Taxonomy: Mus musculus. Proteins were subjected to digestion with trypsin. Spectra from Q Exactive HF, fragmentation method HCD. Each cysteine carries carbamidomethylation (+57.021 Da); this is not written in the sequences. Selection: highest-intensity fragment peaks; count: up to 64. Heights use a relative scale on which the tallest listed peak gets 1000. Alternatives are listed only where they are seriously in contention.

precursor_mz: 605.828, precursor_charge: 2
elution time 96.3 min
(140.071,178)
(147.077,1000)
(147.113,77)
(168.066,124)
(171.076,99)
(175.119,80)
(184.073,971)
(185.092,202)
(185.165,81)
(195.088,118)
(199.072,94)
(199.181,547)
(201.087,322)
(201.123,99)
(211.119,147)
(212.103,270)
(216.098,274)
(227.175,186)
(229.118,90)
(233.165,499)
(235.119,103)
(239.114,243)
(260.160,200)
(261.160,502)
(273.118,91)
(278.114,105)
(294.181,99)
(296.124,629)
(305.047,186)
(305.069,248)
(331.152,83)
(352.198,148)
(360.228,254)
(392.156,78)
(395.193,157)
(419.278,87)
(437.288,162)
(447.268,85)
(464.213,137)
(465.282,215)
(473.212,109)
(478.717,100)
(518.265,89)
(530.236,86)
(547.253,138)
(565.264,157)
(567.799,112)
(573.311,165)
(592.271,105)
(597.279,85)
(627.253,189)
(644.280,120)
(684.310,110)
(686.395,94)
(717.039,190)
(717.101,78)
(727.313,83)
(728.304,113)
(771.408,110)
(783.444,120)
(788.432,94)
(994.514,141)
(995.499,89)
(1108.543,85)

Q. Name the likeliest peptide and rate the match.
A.
* FIVLSNNYLQ (confident)

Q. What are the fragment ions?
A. 147.077 -> y1; 233.165 -> a2; 260.160 -> y2; 261.160 -> b2; 360.228 -> b3; 392.156 -> int(NNY); 771.408 -> b7-NH3; 788.432 -> b7

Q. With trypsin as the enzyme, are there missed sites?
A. Missed cleavages: none.

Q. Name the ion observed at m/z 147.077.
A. What appears at m/z 147.077 is y1, namely the last residue (Q), charge 1+.

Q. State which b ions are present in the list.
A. b2, b3 and b7.

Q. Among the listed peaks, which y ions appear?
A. y1 and y2.